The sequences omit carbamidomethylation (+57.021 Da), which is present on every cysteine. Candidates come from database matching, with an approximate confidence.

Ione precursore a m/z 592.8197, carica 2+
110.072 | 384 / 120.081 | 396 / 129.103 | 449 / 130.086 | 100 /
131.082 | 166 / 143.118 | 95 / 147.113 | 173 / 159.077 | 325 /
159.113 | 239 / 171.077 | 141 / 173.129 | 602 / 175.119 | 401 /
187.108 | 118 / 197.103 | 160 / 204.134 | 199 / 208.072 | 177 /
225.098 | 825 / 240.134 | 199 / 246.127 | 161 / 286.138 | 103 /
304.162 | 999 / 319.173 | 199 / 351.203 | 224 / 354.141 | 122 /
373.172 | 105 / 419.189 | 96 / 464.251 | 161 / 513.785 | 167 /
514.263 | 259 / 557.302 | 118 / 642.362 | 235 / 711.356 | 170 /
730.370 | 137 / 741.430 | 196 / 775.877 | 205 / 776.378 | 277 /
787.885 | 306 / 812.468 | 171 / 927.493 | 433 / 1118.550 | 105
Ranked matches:
  ASVDAVKYFGK 0.99
Mods: none
Molecular formula: C55H85N13O16
Calculated mass: 1183.6237 Da
Share of listed intensity explained: 43%
Bonds covered: 10 of 10
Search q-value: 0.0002
Protein: Collagen alpha-1(VI) chain (Col6a1, Q04857)
Residues: 114-124
Species: Mus musculus
Order taken from the database: none
Fragment annotation: 129.103 y1-H2O+, 927.493 y8+, 120.081 imm(F), 159.077 b2+, 514.263 y4+, 642.362 y5+, 351.203 y3+, 240.134 b3-H2O+, 204.134 y2+, 741.430 y6+, 147.113 y1+, 812.468 y7+, 513.785 y9++, 131.082 a2+, 464.251 y8++, 557.302 y10++, 187.108 y2-NH3+, 373.172 b4+, 286.138 internal VDA, 130.086 y1-NH3+

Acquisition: Sample: Mus musculus. Experimental condition: treatment: pulsed SILAC heavy lysine diet. The digesting enzyme was trypsin. Fragmentation mode: HCD.